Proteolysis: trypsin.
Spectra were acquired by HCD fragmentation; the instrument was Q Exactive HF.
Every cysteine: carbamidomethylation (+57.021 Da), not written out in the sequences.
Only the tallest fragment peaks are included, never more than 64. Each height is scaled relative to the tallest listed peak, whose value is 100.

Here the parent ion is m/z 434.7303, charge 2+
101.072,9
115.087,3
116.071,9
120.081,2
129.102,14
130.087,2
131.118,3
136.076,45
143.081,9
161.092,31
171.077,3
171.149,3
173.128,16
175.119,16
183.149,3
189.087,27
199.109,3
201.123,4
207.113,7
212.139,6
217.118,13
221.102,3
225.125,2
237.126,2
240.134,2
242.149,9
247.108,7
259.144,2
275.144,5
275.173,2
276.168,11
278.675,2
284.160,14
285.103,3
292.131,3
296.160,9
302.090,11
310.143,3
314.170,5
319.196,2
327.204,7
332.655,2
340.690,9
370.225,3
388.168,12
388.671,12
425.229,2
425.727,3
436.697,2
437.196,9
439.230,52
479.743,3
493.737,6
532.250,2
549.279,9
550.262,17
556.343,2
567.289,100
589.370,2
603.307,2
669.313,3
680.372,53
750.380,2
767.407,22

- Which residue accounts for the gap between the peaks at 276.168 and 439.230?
  The match is tyrosine (Y): gap 163.062, residue mass 163.063.

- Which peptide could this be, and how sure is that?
  TSIQYTR
How sure: very strong

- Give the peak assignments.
  101.072 → imm(Q)
136.076 → imm(Y)
161.092 → a2
171.077 → b2-H2O
173.128 → SI-CO internal
175.119 → y1
189.087 → b2
201.123 → SI internal
242.149 → IQ internal
259.144 → y2-NH3
275.144 → y4-H2O²⁺
276.168 → y2
284.160 → b3-H2O
292.131 → QY internal
340.690 → y5²⁺
425.727 → parent-H2O²⁺
439.230 → y3
549.279 → y4-H2O
550.262 → y4-NH3
567.289 → y4
680.372 → y5
750.380 → y6-NH3
767.407 → y6

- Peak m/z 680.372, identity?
  m/z 680.372 is y5: the last 5 residues (IQYTR), charge 1+.

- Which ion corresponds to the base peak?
  Ion: y4. m/z: 567.289. Corresponds to the last 4 residues (QYTR), charge 1+.

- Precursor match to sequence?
  The deviation from the calculated m/z of 434.7298 is +1.2 ppm.